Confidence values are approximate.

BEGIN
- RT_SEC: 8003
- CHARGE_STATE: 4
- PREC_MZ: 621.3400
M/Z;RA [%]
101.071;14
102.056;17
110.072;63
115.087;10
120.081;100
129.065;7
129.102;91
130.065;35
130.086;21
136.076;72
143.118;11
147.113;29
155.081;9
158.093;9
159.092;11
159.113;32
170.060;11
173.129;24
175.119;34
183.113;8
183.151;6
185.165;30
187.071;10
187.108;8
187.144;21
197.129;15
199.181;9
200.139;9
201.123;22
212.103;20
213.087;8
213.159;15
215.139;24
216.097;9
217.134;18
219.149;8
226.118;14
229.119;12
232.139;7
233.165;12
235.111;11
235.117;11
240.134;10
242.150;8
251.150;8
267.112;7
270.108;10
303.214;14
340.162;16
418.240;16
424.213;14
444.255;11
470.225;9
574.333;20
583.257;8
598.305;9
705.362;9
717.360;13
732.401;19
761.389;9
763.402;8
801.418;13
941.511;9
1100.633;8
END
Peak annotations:
102.056  immonium E
110.072  immonium H
120.081  immonium F
129.102  y1-H2O
130.086  y1-NH3
147.113  y1
173.129  a2
183.113  b2-H2O
201.123  b2
240.134  b3-H2O
242.150  internal-AGI
303.214  y2
418.240  y3
470.225  b5-H2O
574.333  y5
732.401  y14^2
941.511  y18^2
1100.633  y11
Leading candidate: ISGETIFVTAPHEATAGIIGVN[+0.9840]RK
Conf.: 90%
Elemental formula: C110H180N30O35; Bond coverage: 8 of 23; Protein's organism: Homo sapiens; Order taken from the database: I1-S2, G3-I6, F7-A10, P11-E13, A14-I19, G20-V21

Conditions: Organism of origin: Homo sapiens. The sample: material: primary fibroblasts; treatment: untreated control; extract: cytoplasmic fraction; method: LC-MS/MS data-dependent, Q Exactive, label-free. Protein cleavage by trypsin. Peptide fragmentation: HCD.